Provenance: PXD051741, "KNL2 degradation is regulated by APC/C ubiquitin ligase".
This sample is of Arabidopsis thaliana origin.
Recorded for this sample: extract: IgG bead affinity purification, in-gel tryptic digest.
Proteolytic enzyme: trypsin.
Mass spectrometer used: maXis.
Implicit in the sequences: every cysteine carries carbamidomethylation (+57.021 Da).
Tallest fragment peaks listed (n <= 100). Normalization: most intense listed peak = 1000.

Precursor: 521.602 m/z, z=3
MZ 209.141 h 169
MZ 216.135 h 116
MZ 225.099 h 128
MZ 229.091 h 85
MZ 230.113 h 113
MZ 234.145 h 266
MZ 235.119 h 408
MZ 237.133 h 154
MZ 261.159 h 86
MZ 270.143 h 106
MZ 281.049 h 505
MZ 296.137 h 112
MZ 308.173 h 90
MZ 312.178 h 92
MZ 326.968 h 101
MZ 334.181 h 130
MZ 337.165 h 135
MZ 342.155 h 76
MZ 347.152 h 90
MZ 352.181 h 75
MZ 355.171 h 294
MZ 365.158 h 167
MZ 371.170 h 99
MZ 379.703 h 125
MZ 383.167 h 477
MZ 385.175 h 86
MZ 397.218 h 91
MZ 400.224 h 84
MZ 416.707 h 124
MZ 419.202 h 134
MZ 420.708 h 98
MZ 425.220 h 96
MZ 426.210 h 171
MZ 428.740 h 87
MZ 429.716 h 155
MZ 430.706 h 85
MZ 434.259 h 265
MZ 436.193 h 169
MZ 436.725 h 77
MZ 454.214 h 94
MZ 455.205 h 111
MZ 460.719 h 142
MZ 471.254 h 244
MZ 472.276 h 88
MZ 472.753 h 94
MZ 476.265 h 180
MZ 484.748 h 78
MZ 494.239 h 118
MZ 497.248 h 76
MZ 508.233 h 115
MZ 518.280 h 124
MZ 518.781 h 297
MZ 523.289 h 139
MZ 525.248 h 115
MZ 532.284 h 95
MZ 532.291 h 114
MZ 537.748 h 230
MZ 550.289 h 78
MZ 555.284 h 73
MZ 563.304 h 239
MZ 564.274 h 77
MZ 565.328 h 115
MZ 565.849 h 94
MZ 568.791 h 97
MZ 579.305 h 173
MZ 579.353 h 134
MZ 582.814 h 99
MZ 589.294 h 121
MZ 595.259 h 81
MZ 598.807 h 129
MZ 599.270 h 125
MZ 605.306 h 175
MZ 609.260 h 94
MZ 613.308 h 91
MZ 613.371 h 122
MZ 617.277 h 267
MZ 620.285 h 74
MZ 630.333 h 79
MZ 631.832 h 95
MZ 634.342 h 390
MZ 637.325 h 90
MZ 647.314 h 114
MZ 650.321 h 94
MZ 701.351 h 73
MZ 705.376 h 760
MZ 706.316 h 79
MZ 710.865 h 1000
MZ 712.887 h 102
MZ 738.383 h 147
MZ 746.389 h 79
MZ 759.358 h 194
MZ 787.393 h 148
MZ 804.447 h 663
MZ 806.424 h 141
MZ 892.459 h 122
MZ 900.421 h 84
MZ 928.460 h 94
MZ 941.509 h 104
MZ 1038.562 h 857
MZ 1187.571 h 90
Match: AASASHPHVAAESLSK
ID confidence: high
Mods: none
Bonds covered: 12 of 15
Neutral mass: 1561.784 Da
Labelled peaks: y2-H2O+ = 216.135 | b3+ = 230.113 | y2+ = 234.145 | internal ASH = 296.137 | internal HVA = 308.173 | b8-H2O++ = 371.170 | internal SASH = 383.167 | b9-H2O++ = 420.708 | b9++ = 429.716 | y4+ = 434.259 | y9++ = 471.254 | internal PHVAA = 476.265 | a6+ = 497.248 | b6+ = 525.248 | y5+ = 563.304 | y11-H2O++ = 579.305 | internal PHVAAE = 605.306 | y12++ = 631.832 | y6+ = 634.342 | y7+ = 705.376 | y14++ = 710.865 | y15++ = 746.389 | b8+ = 759.358 | y8+ = 804.447 | y9+ = 941.509 | y10+ = 1038.562